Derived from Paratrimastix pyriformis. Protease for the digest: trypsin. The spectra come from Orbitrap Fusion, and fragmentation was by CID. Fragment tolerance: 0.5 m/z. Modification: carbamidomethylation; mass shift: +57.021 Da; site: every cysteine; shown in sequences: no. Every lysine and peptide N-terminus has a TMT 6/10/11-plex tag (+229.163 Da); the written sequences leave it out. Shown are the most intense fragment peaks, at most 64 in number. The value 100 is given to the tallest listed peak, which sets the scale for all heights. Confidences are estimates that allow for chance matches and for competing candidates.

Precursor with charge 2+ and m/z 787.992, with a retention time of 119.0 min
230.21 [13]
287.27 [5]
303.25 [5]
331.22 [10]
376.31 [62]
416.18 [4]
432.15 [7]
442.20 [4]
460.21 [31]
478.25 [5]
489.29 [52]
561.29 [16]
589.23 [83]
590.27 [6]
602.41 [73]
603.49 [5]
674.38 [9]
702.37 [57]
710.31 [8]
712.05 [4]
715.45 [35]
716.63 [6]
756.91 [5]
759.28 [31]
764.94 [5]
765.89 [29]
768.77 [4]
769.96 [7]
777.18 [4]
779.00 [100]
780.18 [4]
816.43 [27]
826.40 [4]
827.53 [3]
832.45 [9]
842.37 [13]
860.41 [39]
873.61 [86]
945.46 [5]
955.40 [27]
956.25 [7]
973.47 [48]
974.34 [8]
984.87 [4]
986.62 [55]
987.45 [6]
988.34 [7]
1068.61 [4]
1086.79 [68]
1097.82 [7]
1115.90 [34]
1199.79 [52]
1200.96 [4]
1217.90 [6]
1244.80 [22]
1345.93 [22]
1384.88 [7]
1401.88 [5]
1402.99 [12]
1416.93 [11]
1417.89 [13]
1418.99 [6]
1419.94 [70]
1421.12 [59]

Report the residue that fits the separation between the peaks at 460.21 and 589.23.
Gap: 129.02 | Match: glutamate (E) | Residue mass: 129.04

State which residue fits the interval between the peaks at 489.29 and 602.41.
The interval measures 113.12 and matches leucine or isoleucine (L/I), residue mass 113.08.

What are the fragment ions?
- 779.00: precursor-H2O 2+
- 873.61: y6
- 589.23: b3
- 602.41: y3
- 376.31: y1
- 702.37: b4
- 986.62: y7
- 489.29: y2
- 1199.79: b9
- 973.47: b7
- 860.41: b6
- 715.45: y4
- 460.21: b2
- 759.28: b5
- 816.43: y5
- 955.40: b7-H2O
- 1244.80: y9
- 561.29: a3
- 842.37: b6-H2O
- 331.22: b1
- 832.45: a6
- 674.38: a4
- 974.34: b7 isotope
- 956.25: b7-H2O isotope
- 432.15: a2
- 987.45: y7 isotope
- 716.63: y4 isotope
- 590.27: b3 isotope
- 945.46: a7
- 603.49: y3 isotope
- 303.25: a1
- 442.20: b2-H2O
- 1200.96: b9 isotope
- 1068.61: b8-H2O

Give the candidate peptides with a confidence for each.
TEELGTILLK
Match probability: 0.99